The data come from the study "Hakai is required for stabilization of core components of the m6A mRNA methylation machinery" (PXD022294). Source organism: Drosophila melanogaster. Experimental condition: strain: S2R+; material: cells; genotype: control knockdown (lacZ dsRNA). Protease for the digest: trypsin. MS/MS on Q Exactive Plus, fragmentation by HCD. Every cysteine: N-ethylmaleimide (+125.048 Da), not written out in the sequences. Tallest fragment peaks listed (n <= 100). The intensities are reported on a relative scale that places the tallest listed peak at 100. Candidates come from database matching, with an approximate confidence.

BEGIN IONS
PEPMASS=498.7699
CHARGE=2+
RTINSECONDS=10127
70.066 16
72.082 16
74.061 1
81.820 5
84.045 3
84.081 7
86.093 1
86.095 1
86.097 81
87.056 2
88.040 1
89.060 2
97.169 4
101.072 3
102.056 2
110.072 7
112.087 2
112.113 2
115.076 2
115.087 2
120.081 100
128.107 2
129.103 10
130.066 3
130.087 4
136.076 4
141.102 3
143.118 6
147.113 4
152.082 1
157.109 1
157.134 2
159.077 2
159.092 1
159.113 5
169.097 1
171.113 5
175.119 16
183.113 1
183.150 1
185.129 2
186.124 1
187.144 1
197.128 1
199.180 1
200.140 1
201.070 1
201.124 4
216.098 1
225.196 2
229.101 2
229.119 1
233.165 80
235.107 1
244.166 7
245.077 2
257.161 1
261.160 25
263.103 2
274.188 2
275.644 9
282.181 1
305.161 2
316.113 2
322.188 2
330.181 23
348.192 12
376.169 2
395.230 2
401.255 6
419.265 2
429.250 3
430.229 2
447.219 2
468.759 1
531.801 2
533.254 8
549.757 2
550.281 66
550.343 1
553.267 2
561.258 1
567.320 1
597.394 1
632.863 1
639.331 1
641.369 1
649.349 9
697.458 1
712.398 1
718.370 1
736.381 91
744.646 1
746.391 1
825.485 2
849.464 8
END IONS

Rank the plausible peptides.
FLSVPMFR
Conf.: 0.99
Other possibilities: none in contention

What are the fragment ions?
m/z 175.119: y1+ +R
m/z 322.188: y2+ +F
m/z 550.281: y4+ +PM
m/z 275.644: y4++
m/z 649.349: y5+ +V
m/z 736.381: y6+ +S
m/z 849.464: y7+ +L
m/z 261.160: b2+ +FL
m/z 348.192: b3+ +S
m/z 157.109: y1-H2O+
m/z 305.161: y2-NH3+
m/z 533.254: y4-NH3+
m/z 718.370: y6-H2O+
m/z 330.181: b3-H2O+
m/z 429.250: b4-H2O+
m/z 233.165: a2+
m/z 183.113: internal-LS-H2O
m/z 197.128: internal-VP
m/z 201.124: internal-LS
m/z 229.101: internal-PM
m/z 376.169: internal-PMF
m/z 70.066: imm P
m/z 72.082: imm V
m/z 86.097: imm L/I
m/z 112.087: imm R-NH3
m/z 120.081: imm F
Probable second peptide in the scan: AVLAFVTFK, 2+, precursor 498.30. Ions: y1+ 147.113, b2+ 171.113, y3+ 395.230, y5+ 641.369, y6+ 712.398, y7+ 825.485